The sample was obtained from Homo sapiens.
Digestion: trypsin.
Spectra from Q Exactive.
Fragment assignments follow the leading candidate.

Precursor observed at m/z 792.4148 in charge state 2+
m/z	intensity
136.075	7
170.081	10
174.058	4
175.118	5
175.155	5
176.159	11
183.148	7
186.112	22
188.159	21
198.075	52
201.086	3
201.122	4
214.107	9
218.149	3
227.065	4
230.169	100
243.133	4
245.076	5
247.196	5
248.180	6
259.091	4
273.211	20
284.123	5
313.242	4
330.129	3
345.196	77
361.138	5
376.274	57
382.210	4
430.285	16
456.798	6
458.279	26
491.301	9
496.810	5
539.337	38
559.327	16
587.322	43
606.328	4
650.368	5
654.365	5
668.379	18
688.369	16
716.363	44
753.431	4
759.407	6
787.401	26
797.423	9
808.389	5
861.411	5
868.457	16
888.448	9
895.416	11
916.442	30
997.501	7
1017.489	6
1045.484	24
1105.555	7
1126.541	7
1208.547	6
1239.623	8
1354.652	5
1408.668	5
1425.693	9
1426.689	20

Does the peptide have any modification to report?
Yes - a TMT 6/10/11-plex tag on the N-terminus and a TMT 6/10/11-plex tag on K9.

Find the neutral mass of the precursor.
Neutral mass = 2 × (m/z − 1.00728) = 1582.815 Da.

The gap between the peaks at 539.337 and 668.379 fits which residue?
The observed gap, 129.042, agrees with the residue mass of glutamate (E), 129.043.

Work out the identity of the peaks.
376.274 is y1 +K[+229.1629], 539.337 is y2 +Y, 668.379 is y3 +E, 797.423 is y4 +E, 868.457 is y5 +A, 997.501 is y6 +E, 1126.541 is y7 +E, 1239.623 is y8 +L, 345.196 is b1 +[+229.1629]-D, 458.279 is b2 +L, 587.322 is b3 +E, 716.363 is b4 +E, 787.401 is b5 +A, 916.442 is b6 +E, 1045.484 is b7 +E, 1208.547 is b8 +Y, 650.368 is y3-18, 430.285 is a2, 559.327 is a3, 688.369 is a4, 759.407 is a5, 888.448 is a6, 1017.489 is a7, 201.086 is int(EA), 243.133 is int(LE), 259.091 is int(EE), 330.129 is int(EEA), 136.075 is imm(Y), 230.169 is cleaved tag

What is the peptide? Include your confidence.
[+229.1629]-DLEEAEEYK[+229.1629]
Confidence: 99%
Next best: none

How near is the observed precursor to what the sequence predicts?
From the calculated m/z, 792.4139, an error of +1.2 ppm follows.

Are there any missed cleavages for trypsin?
None were missed.

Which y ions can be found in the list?
y1, y2, y3, y4, y5, y6, y7 and y8.

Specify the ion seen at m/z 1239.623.
The ion at m/z 1239.623 is y8, corresponding to the last 8 residues (LEEAEEYK), charge 1+.